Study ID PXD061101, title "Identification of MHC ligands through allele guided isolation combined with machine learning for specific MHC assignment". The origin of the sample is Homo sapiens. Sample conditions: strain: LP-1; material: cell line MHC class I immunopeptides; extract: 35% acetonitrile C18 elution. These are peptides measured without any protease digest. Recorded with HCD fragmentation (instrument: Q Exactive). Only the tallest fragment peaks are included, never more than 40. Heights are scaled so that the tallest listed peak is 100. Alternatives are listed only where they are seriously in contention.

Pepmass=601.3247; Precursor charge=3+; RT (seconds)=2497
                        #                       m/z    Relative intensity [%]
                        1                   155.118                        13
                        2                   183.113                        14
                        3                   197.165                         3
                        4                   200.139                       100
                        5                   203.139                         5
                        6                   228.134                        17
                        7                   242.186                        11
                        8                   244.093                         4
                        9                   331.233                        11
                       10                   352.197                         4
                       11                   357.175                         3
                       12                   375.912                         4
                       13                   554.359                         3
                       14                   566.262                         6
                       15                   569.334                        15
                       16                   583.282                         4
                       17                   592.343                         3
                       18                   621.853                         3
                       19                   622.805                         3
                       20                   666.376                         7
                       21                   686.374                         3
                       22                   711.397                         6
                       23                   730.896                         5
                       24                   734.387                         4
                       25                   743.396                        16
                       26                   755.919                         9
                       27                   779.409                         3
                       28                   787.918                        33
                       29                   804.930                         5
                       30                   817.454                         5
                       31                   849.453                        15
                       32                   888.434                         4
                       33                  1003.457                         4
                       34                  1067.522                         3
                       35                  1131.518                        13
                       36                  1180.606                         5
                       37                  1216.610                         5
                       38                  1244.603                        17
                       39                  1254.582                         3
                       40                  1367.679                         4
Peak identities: a2 200.14, y14²⁺ 787.92, b2 228.13, internal IK 242.19, y3 331.23, y14-CH4SO²⁺ 755.92, y12²⁺ 666.38, y2 203.14, y13²⁺ 730.90, internal NE 244.09, y14-NH3²⁺ 779.41, internal INE 357.18
Top candidate: NINEIRQM(ox)SGAQIKIA
ID confidence: fairly high, 90%
Theoretical neutral mass: 1800.9516 Da | Share of listed intensity explained: 52% | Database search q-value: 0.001